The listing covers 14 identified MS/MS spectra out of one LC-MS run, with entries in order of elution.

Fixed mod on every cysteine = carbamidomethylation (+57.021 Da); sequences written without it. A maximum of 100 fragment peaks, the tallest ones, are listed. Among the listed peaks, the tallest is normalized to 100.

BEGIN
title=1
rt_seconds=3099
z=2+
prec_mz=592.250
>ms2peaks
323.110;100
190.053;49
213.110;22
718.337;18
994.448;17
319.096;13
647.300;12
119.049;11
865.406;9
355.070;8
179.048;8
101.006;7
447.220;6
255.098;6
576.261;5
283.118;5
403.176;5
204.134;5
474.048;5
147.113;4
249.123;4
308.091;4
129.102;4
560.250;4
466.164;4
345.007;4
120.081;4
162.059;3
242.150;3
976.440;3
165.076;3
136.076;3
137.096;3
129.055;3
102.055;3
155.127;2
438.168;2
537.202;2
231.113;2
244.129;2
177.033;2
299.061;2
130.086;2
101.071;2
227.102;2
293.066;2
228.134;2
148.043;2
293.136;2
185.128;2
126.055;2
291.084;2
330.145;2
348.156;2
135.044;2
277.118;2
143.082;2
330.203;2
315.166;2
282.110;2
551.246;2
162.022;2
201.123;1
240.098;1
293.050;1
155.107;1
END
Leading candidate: [Acetyl]-M[Oxidation]EFAAENEGK [99%]
What each peak is:
imm. E 102.055
imm. F 120.081
y1-H2O 129.102
y1-NH3 130.086
y1 147.113
a1 162.059
b1 190.053
y2 204.134
b2-CH4SO 255.098
y3-H2O 315.166
b2 319.096
internal-EFA-H2O 330.145
internal-EFA 348.156
a3 438.168
y4 447.220
b3 466.164
b4 537.202
p-CH4SO++ 560.250
y5 576.261
y6 647.300
y7 718.337
y8 865.406
y9-H2O 976.440
y9 994.448

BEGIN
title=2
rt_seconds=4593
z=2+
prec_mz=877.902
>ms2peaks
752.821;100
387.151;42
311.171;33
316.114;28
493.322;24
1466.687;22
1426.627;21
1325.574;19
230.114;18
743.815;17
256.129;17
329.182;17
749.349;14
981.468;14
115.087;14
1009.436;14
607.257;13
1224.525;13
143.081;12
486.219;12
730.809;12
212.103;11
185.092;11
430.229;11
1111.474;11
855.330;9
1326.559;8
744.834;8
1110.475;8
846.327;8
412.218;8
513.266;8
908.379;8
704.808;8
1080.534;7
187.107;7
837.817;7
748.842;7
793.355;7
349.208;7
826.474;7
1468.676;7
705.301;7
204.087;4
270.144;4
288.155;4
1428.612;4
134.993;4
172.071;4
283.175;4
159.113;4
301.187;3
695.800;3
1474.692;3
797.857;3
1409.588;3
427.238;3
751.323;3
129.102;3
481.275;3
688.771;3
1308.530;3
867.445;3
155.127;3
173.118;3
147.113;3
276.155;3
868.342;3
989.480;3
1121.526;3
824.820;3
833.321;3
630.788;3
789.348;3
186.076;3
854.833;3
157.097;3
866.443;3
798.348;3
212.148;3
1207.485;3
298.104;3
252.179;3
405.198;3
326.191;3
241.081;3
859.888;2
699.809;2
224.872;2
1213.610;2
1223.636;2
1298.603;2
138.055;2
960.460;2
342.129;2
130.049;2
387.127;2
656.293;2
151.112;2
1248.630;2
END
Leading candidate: [Carbamyl]-VSVTTNTTDSVSDEEK [99%]
What each peak is:
a1 115.087
y1-H2O 129.102
b1 143.081
y1 147.113
b2-H2O 212.103
b2 230.114
internal-SVT-H2O 270.144
y2 276.155
internal-SVT 288.155
a3 301.187
b3-H2O 311.171
b3 329.182
y3 405.198
b4-H2O 412.218
b4 430.229
b5-H2O 513.266
y5 607.257
y13-H2O++ 704.808
y13-NH3++ 705.301
y7 793.355
y15-H2O++ 797.857
y15-NH3++ 798.348
y8 908.379
y9 1009.436
y10 1110.475
y10 iso1 1111.474
y11 1224.525
y12 1325.574
y13-NH3 1409.588
y13 1426.627

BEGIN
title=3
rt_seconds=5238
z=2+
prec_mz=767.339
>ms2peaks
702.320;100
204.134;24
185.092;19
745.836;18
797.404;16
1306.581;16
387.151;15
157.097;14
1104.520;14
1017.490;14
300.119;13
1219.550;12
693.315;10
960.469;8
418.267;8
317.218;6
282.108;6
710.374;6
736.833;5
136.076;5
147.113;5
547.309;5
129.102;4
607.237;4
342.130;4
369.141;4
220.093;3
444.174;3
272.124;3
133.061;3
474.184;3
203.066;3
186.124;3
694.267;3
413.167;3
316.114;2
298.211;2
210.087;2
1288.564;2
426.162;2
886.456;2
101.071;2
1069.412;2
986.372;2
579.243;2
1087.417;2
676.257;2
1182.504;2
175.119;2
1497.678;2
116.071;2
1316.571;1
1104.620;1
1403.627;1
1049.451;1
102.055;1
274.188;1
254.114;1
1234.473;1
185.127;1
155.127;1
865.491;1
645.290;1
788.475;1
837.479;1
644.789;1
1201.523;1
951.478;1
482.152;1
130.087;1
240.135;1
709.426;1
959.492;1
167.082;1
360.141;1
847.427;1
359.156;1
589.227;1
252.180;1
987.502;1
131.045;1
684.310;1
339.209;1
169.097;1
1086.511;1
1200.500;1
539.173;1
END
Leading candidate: [Carbamyl]-SPSDSGYSYETIGK [99%]
What each peak is:
imm. E 102.055
y1-H2O 129.102
y1-NH3 130.087
b1 131.045
imm. Y 136.076
y1 147.113
internal-PS-CO 157.097
internal-PS-H2O 167.082
internal-PS 185.092
y2-H2O 186.124
internal-SD 203.066
y2 204.134
b2-H2O 210.087
internal-PSD-H2O 282.108
internal-PSD 300.119
y3 317.218
internal-PSDS 387.151
y4 418.267
internal-PSDSG 444.174
y5 547.309
internal-PSDSGY 607.237
y12-H2O++ 644.789
y12-H2O++ iso1 645.290
y13-H2O++ 693.315
y13++ 702.320
y6 710.374
y7 797.404
y8 960.469
y9 1017.490
y10-H2O 1086.511
y10 1104.520
y11 1219.550
y12-H2O 1288.564
y12 1306.581
y13 1403.627

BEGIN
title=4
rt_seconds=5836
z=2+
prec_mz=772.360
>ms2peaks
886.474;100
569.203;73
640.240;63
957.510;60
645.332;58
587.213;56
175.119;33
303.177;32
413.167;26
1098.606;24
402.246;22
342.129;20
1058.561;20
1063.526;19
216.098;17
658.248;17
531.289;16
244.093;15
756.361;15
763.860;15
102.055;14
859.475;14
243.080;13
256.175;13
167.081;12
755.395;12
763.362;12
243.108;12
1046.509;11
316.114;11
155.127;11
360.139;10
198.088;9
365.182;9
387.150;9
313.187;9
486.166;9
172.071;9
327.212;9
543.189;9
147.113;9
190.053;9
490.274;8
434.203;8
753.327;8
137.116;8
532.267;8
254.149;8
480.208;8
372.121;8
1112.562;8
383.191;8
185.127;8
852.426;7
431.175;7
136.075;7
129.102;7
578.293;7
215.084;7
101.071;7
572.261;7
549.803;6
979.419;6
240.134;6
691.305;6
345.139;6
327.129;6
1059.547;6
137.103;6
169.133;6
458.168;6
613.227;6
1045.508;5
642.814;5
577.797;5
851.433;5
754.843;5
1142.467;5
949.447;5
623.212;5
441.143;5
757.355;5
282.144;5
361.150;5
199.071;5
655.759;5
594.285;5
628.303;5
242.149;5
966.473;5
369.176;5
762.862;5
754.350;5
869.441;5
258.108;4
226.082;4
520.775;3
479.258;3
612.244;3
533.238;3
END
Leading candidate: [Gln->pyro-Glu]-QMENTALQNEVQR [99%]
What each peak is:
imm. Q 101.071
imm. E 102.055
y1 175.119
internal-AL 185.127
internal-NT-H2O 198.088
a2 215.084
internal-NT 216.098
internal-EN-H2O 226.082
internal-LQ 242.149
b2 243.080
internal-QN 243.108
internal-EN 244.093
y2 303.177
internal-ALQ 313.187
internal-ENT-H2O 327.129
internal-ENT 345.139
b3 372.121
y3 402.246
a4 458.168
y8++ 479.258
b4 486.166
y9-H2O++ 520.775
y4 531.289
b5-H2O 569.203
y10-H2O++ 577.797
y10-NH3++ 578.293
b5 587.213
y5-NH3 628.303
b6-H2O 640.240
y11-NH3++ 642.814
y5 645.332
b6 658.248
b7-H2O 753.327
y6-NH3 756.361
p-H2O++ 763.362
p-H2O++ iso1 763.860
y7-NH3 869.441
y7 886.474
y8 957.510
y9 1058.561

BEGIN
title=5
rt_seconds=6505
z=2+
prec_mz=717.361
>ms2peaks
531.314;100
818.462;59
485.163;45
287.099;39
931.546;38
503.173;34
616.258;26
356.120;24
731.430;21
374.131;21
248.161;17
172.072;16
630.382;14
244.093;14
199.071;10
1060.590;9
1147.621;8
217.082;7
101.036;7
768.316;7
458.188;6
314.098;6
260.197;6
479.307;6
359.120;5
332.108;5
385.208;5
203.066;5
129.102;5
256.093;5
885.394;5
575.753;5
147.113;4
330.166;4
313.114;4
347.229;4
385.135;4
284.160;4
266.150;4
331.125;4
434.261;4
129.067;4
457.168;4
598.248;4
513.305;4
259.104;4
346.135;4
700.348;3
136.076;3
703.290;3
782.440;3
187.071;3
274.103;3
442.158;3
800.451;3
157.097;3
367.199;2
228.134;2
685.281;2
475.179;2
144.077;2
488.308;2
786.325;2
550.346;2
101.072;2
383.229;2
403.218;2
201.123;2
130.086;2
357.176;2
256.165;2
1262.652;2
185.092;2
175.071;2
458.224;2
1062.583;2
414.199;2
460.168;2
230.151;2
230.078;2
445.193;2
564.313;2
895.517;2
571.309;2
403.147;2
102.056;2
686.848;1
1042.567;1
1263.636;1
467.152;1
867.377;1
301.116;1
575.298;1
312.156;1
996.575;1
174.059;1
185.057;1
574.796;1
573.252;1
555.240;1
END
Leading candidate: [Carbamyl]-GADSELSTVPSVTK [99%]
What each peak is:
b1 101.036
imm. E 102.056
y1-H2O 129.102
y1-NH3 130.086
a2 144.077
y1 147.113
internal-PS-CO 157.097
b2 172.072
internal-DS-CO 175.071
internal-DS-H2O 185.057
internal-PS 185.092
internal-AD 187.071
internal-SE-H2O 199.071
internal-LS 201.123
internal-DS 203.066
internal-SE 217.082
y2-H2O 230.151
y2 248.161
internal-ADS-H2O 256.093
a3 259.104
internal-VPS-H2O 266.150
internal-ADS 274.103
internal-VPS 284.160
b3 287.099
internal-SEL-H2O 312.156
internal-DSE-H2O 314.098
internal-SEL 330.166
internal-DSE 332.108
a4 346.135
y3 347.229
b4-H2O 356.120
b4 374.131
internal-VPSV 383.229
internal-STVP 385.208
internal-ADSE 403.147
y4 434.261
internal-DSEL 445.193
a5 475.179
b5-H2O 485.163
b5 503.173
y5-H2O 513.305
y5 531.314
b6-H2O 598.248
b6 616.258
y6 630.382
b7-H2O 685.281
b7 703.290
y7 731.430
b8-H2O 786.325
y8-H2O 800.451
y8 818.462
b9-H2O 885.394
y9 931.546
y10 1060.590
y11 1147.621
y12 1262.652

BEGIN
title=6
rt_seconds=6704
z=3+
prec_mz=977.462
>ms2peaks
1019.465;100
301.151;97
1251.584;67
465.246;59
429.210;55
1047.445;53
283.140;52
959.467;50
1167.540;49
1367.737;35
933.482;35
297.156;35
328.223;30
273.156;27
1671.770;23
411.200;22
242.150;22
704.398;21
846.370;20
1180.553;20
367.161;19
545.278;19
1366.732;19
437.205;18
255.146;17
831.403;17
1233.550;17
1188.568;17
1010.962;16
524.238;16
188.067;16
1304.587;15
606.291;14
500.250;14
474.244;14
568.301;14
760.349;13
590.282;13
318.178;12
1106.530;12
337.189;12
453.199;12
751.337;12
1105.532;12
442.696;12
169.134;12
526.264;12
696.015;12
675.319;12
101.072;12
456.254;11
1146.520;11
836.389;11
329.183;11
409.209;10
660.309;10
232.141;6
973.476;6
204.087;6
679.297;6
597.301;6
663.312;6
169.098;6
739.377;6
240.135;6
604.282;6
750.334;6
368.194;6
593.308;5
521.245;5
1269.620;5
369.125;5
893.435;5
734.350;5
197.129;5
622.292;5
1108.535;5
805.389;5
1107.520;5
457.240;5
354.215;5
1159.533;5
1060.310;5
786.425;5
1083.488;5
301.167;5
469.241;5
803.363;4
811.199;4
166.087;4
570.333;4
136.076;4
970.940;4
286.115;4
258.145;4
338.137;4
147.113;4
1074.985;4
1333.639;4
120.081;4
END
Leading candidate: [Carbamyl]-GSLQPAPAQPPGDPAAQASVSNGEDAGGGAGR [99%]
What each peak is:
imm. Q 101.072
internal-PA 169.098
b2 188.067
y2 232.141
internal-APA 240.135
internal-LQ 242.150
internal-ASV 258.145
a3 273.156
b3-H2O 283.140
internal-QPA 297.156
b3 301.151
internal-SLQ 329.183
internal-PAPA 337.189
internal-PPGD 367.161
internal-APAQ 368.194
b4-H2O 411.200
b4 429.210
internal-PAPAQ 465.246
y6 474.244
b5 526.264
y7 545.278
b6 597.301
y8 660.309
y19++ 836.389
y10 846.370
y22++ 970.940
b10-NH3 973.476
y23-NH3++ 1010.962
y23++ 1019.465
y12 1047.445
y24-NH3++ 1074.985
y24++ 1083.488
y13 1146.520
y26++ 1167.540
y14 1233.550
y28++ 1251.584
y15 1304.587
y19 1671.770

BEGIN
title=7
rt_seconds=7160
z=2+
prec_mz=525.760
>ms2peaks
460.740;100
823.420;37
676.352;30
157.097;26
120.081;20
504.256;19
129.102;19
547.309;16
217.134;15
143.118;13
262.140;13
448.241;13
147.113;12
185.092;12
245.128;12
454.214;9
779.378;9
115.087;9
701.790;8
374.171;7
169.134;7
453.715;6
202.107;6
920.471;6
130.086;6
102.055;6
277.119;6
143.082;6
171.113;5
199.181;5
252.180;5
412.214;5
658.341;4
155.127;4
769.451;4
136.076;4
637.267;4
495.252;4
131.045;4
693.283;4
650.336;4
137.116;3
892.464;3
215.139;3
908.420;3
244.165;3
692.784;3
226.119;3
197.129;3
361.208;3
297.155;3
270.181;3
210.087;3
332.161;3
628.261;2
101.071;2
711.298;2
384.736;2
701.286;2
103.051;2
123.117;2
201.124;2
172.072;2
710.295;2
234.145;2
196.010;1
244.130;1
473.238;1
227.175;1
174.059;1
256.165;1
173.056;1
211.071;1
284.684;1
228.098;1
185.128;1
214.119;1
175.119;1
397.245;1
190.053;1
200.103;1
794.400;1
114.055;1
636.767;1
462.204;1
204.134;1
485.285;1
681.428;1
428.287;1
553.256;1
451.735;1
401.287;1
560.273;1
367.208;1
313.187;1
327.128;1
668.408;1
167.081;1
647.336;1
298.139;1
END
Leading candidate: [Carbamyl]-SPFEVSVDK [99%]
What each peak is:
imm. E 102.055
a1 103.051
imm. F 120.081
y1-H2O 129.102
y1-NH3 130.086
b1 131.045
y1 147.113
a2 200.103
b2-H2O 210.087
internal-PF-CO 217.134
b2 228.098
y2-H2O 244.130
internal-PF 245.128
y2 262.140
internal-FE 277.119
y3 361.208
internal-PFE 374.171
y7++ 412.214
y4 448.241
y8-H2O++ 451.735
y8++ 460.740
internal-PFEV 473.238
y5 547.309
internal-PFEVS 560.273
y6-H2O 658.341
y6 676.352
y7 823.420
y8 920.471

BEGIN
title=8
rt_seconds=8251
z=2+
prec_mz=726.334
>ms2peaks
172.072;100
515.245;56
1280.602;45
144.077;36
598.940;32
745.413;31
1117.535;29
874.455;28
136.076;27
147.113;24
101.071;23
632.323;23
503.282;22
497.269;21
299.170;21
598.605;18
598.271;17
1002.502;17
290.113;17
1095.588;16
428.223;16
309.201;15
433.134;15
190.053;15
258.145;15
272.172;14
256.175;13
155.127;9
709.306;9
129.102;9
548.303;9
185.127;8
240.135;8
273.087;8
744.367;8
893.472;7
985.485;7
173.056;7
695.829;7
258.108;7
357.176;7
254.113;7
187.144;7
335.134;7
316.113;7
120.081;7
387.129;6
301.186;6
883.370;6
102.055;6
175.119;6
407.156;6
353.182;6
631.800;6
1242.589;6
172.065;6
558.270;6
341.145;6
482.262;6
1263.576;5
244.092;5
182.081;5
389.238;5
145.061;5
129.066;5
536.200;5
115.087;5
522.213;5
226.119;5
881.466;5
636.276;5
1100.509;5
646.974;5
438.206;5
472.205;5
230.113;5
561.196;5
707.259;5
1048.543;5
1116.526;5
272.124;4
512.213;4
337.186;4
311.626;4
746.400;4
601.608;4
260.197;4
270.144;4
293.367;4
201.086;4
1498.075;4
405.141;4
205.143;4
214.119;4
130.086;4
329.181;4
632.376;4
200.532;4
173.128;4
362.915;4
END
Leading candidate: [Carbamyl]-QYDQEIENLEK [99%]
What each peak is:
imm. Q 101.071
imm. E 102.055
y1-H2O 129.102
y1-NH3 130.086
imm. Y 136.076
a1 144.077
y1 147.113
b1 172.072
internal-QE-CO 230.113
internal-DQ 244.092
internal-QE 258.108
y2-H2O 258.145
b2 335.134
internal-IEN 357.176
y3 389.238
internal-YDQ 407.156
b3-NH3 433.134
y4 503.282
internal-YDQE 536.200
b4-NH3 561.196
y10-H2O++ 631.800
y5 632.323
b5 707.259
y6 745.413
y7 874.455
y8-NH3 985.485
y8 1002.502
y9-NH3 1100.509
y9 1117.535
y10-NH3 1263.576
y10 1280.602

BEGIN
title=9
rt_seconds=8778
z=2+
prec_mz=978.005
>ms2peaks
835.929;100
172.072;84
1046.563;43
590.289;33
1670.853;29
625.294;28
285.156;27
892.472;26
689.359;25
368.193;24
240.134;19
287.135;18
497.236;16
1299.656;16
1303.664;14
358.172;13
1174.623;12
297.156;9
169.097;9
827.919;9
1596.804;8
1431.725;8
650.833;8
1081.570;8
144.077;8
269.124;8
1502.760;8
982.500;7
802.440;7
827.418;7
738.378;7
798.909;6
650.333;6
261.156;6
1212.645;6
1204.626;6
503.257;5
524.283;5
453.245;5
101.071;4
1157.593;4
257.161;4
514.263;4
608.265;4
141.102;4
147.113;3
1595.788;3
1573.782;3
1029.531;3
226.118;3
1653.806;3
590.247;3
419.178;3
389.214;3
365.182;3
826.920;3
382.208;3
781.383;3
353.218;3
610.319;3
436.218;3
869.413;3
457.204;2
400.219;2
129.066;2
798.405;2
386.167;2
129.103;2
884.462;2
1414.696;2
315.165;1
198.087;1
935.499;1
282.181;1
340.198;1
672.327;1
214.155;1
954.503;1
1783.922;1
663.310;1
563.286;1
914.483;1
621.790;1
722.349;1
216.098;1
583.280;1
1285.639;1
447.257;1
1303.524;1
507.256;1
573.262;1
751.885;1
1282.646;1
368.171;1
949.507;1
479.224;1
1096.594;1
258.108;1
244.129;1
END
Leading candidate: [Carbamyl]-QIPAAQEQPFIVSNQNK [99%]
What each peak is:
imm. Q 101.071
y1-H2O 129.103
internal-PA-CO 141.102
a1 144.077
y1 147.113
internal-PA 169.097
b1 172.072
internal-QP 226.118
internal-PAA 240.134
y2-NH3 244.129
a2 257.161
internal-QE 258.108
y2 261.156
internal-IPA 282.181
b2 285.156
internal-IPAA 353.218
b3-NH3 365.182
internal-PAAQ 368.193
b3 382.208
internal-QEQ 386.167
y3 389.214
b4-NH3 436.218
internal-FIVS 447.257
b4 453.245
internal-AQEQ 457.204
internal-PAAQE 497.236
y4 503.257
b5-NH3 507.256
b5 524.283
y5-NH3 573.262
y5 590.289
internal-PAAQEQ 625.294
y6-NH3 672.327
y6 689.359
y13++ 751.885
b7 781.383
y7 802.440
y15-H2O++ 826.920
y15-NH3++ 827.418
y15-NH3++ iso1 827.919
y15++ 835.929
y16++ 892.472
y8 949.507
y9-NH3 1029.531
y9 1046.563
y10-NH3 1157.593
y10 1174.623
y11 1303.664
y12-NH3 1414.696
y12 1431.725
y13 1502.760
y15 1670.853
y16 1783.922

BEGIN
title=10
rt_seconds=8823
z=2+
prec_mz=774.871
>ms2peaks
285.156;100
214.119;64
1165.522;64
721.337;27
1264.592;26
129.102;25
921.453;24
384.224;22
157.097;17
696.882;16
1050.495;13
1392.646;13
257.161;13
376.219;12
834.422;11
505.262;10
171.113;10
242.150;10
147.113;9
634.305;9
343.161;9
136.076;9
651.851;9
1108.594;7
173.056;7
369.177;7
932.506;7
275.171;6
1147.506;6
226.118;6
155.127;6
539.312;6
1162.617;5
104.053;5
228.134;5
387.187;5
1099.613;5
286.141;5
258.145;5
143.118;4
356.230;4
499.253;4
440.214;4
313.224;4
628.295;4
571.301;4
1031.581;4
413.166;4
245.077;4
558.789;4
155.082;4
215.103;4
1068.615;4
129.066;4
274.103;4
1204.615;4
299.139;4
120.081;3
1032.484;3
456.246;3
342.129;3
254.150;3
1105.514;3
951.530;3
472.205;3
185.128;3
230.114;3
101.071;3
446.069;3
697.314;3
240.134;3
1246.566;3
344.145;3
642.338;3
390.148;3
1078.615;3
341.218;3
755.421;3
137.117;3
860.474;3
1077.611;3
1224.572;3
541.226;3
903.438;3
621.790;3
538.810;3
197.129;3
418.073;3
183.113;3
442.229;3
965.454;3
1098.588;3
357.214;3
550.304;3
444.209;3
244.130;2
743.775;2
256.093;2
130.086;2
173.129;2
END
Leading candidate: [Carbamyl]-LGAVDESLSEETQK [99%]
What each peak is:
imm. Q 101.071
internal-GA 129.066
a1 129.102
y1-NH3 130.086
internal-AV-CO 143.118
y1 147.113
b1 157.097
internal-AV 171.113
b2 214.119
internal-VD 215.103
internal-GAV 228.134
internal-TQ 230.114
internal-DE 245.077
a3 257.161
y2-NH3 258.145
y2 275.171
b3 285.156
internal-AVD 286.141
internal-GAVD 343.161
internal-VDE 344.145
a4 356.230
y3 376.219
b4 384.224
b5 499.253
y4 505.262
b6 628.295
y5 634.305
b7-H2O 697.314
y6 721.337
y7 834.422
y8-H2O 903.438
y8 921.453
y9-H2O 1032.484
y9 1050.495
y10-H2O 1147.506
y10 1165.522
y11 1264.592
y13 1392.646

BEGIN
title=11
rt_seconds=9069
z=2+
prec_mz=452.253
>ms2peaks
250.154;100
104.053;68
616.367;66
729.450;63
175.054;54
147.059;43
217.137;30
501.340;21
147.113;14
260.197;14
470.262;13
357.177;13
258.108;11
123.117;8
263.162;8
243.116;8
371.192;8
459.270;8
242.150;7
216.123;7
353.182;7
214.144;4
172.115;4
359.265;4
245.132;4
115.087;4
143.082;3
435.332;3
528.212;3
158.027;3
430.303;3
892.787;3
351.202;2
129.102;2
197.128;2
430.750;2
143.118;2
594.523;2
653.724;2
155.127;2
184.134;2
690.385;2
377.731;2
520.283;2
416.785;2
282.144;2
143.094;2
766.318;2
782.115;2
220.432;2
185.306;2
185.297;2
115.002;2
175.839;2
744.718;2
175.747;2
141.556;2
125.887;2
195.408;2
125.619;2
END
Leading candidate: [Carbamyl]-MLDAAVIK [99%]
What each peak is:
imm. M 104.053
internal-AA-CO 115.087
y1-H2O 129.102
internal-AA 143.082
a1 147.059
y1 147.113
b1 175.054
internal-AAV 242.150
internal-DAA 258.108
y2 260.197
internal-DAAV 357.177
y3 359.265
internal-LDAA 371.192
y4 430.303
y5 501.340
y6 616.367
y7 729.450

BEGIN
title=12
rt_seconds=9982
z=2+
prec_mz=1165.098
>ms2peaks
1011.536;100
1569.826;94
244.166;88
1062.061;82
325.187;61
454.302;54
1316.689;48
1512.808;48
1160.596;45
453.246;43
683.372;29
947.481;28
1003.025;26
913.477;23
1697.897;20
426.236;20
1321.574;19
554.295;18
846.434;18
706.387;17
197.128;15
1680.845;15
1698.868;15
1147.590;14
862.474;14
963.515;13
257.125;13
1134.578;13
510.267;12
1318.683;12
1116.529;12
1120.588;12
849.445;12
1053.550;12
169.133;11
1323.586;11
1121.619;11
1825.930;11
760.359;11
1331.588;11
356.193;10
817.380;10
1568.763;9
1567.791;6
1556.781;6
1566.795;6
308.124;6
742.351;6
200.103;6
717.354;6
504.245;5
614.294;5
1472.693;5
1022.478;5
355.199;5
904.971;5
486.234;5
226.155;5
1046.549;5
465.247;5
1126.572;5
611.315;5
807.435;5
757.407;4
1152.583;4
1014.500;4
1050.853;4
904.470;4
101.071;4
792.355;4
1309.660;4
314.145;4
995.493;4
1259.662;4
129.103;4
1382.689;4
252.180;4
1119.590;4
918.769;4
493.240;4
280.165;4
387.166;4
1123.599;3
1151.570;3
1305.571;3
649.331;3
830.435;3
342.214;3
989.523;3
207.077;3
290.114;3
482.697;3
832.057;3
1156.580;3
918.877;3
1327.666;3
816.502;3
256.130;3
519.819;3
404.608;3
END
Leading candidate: [Carbamyl]-YTPVQQGPVGVNVTYGGDPIPK [99%]
What each peak is:
imm. Q 101.071
y1-H2O 129.103
internal-PV-CO 169.133
internal-PV 197.128
b1 207.077
y2-H2O 226.155
y2 244.166
internal-QQ 257.125
b2-H2O 290.114
b2 308.124
internal-QQG 314.145
internal-PVQ 325.187
internal-VQQ 356.193
b3-H2O 387.166
internal-TPVQ 426.236
internal-PVQQ 453.246
y4 454.302
b4-H2O 486.234
b4 504.245
internal-PVQQG 510.267
b5-H2O 614.294
y7 683.372
b6-H2O 742.351
b6 760.359
b7 817.380
y8 846.434
y17++ 849.445
y18-H2O++ 904.470
y18-NH3++ 904.971
y18++ 913.477
y9 947.481
b9-H2O 995.493
y20-NH3++ 1003.025
y20++ 1011.536
y10 1046.549
y21-NH3++ 1053.550
y21++ 1062.061
p-NH3++ 1156.580
y11 1160.596
y12 1259.662
y13 1316.689
y15 1512.808
y16 1569.826
y17-NH3 1680.845
y17 1697.897
y18 1825.930

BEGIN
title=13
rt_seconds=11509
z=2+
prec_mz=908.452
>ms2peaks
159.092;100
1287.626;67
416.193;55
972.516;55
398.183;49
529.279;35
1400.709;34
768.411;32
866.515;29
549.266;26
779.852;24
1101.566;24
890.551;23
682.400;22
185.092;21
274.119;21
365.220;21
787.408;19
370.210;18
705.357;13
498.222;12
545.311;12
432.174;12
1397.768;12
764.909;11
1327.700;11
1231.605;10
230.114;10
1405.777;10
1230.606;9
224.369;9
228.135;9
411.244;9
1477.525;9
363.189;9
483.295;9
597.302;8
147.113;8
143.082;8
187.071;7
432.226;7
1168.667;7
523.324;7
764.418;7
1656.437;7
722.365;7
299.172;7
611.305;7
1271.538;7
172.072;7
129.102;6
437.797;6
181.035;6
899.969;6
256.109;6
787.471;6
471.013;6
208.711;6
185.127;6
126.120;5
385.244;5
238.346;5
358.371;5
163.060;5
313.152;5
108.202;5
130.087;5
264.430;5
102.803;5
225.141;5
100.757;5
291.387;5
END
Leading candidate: [Carbamyl]-VSWLGEEPVAGVWSEK [99%]
What each peak is:
y1-H2O 129.102
y1-NH3 130.087
b1 143.082
y1 147.113
imm. W 159.092
internal-GE 187.071
internal-VAG 228.135
b2 230.114
internal-SW-H2O 256.109
internal-SW 274.119
y3 363.189
b3-H2O 398.183
b3 416.193
b4 529.279
y4 549.266
y6 705.357
y9 972.516
y10 1101.566
y11 1230.606
y11 iso1 1231.605
y12 1287.626
y13 1400.709

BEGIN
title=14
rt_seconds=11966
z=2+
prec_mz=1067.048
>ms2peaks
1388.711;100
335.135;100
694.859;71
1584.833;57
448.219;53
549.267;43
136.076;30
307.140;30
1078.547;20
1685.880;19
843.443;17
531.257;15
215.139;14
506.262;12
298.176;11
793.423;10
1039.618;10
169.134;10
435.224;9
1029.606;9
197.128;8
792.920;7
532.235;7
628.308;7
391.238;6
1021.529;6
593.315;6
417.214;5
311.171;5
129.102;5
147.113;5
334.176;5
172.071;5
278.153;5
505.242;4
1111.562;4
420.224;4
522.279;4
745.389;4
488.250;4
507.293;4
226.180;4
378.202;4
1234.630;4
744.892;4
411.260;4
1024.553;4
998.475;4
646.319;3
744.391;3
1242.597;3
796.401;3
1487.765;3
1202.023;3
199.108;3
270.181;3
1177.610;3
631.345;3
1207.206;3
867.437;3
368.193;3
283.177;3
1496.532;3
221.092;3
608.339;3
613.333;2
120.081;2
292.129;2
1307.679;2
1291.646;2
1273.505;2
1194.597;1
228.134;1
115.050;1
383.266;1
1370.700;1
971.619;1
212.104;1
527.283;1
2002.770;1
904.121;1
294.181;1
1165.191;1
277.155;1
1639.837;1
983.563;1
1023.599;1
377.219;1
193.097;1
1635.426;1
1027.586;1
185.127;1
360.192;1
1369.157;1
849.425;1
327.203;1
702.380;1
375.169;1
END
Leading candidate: [Carbamyl]-AGYITPVPGGVGPMTVAMLMK [99%]
What each peak is:
b1 115.050
y1-H2O 129.102
imm. Y 136.076
y1 147.113
internal-PV-CO 169.134
b2 172.071
internal-GY-CO 193.097
internal-PV 197.128
internal-TP 199.108
internal-PGG 212.104
internal-IT 215.139
internal-GY 221.092
internal-YI 277.155
y2 278.153
internal-PVP 294.181
internal-TPV 298.176
a3 307.140
internal-VPGG 311.171
internal-GYI 334.176
b3 335.135
internal-YIT-H2O 360.192
internal-PGGVG 368.193
internal-YIT 378.202
y3 391.238
internal-ITPV 411.260
a4 420.224
internal-GYIT 435.224
b4 448.219
internal-PVPGGV 507.293
y4 522.279
b5-H2O 531.257
b5 549.267
y5 593.315
b6-H2O 628.308
b6 646.319
y14++ 694.859
y15++ 744.391
y15++ iso1 744.892
b7 745.389
y16++ 792.920
y16++ iso1 793.423
y17++ 843.443
y9 1021.529
y10 1078.547
y11 1177.610
y12 1234.630
y13 1291.646
y14-H2O 1370.700
y14 1388.711
y15 1487.765
y16 1584.833
y17 1685.880

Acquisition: The sample analysed here came from Homo sapiens. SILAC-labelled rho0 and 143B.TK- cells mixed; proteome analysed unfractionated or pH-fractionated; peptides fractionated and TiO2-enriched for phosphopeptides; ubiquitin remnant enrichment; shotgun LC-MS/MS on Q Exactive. Protease used: trypsin. How were the ions fragmented? By HCD.